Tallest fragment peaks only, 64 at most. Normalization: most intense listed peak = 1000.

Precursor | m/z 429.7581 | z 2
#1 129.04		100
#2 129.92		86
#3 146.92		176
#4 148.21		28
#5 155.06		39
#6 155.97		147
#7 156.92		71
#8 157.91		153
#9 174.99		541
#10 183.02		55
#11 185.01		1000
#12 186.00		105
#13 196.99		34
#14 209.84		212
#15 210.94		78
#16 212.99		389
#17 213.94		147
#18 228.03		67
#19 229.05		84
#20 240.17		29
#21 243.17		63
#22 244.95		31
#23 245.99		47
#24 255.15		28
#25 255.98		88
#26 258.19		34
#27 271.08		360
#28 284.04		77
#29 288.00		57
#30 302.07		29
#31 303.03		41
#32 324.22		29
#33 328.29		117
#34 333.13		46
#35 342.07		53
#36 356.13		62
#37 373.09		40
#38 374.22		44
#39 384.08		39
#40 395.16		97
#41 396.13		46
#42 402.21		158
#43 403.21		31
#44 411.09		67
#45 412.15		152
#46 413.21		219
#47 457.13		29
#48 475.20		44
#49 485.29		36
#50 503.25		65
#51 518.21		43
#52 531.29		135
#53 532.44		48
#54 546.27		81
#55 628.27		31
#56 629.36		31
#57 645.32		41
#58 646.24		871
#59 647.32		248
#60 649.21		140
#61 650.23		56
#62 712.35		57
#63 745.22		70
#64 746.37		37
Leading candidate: IVDEVRK (near certain, 99%)
Molecular formula: C37H67N11O12
Theoretical neutral mass: 857.4971 Da
Error: +5.3 ppm
Backbone bonds with an ion: 5 of 6
Taxon: Escherichia coli
Measured neutral mass: 857.502 Da
Order not fixed by the main ion series: I1-V2
Assigned peaks:
146.92  y(1)
303.03  y(2)
402.21  y(3)
531.29  y(4)
646.24  y(5)
212.99  b(2)
328.29  b(3)
457.13  b(4)
712.35  b(6)
129.04  y(1)-18
628.27  y(5)-18
185.01  a(2)
403.21  y(3) iso1
532.44  y(4) iso1
647.32  y(5) iso1

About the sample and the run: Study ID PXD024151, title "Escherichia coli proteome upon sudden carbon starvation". Origin (species): Escherichia coli. Recorded for this sample: material: cells. The proteins had been digested by trypsin. Peptides were fragmented with CID and the spectra were recorded on LTQ Orbitrap Elite. The fragment scans are low resolution (about ±0.5 m/z).